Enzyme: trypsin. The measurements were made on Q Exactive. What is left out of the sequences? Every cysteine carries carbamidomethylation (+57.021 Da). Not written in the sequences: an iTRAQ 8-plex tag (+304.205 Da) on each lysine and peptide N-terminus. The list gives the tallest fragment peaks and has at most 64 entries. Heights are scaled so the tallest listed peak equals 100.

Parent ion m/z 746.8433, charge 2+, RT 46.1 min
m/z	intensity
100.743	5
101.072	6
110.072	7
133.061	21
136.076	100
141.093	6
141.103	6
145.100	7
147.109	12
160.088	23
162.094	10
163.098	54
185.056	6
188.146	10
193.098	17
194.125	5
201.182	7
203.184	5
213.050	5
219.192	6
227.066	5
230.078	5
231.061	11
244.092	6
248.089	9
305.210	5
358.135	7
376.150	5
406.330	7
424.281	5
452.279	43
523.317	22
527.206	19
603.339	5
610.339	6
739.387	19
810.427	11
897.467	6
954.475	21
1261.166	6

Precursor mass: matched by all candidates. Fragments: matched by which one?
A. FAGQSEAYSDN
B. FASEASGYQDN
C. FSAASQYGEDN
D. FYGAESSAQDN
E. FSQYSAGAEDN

Choice B, FASEASGYQDN.

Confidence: 99%
Peak annotations: 133.061 is y1, 248.089 is y2, 376.150 is y3, 452.279 is b1, 523.317 is b2, 610.339 is b3, 739.387 is b4, 810.427 is b5, 897.467 is b6, 954.475 is b7, 230.078 is y2-H2O, 231.061 is y2-NH3, 358.135 is y3-H2O, 424.281 is a1, 244.092 is int(QD), 101.072 is immonium Q, 136.076 is immonium Y, 305.210 is cleaved tag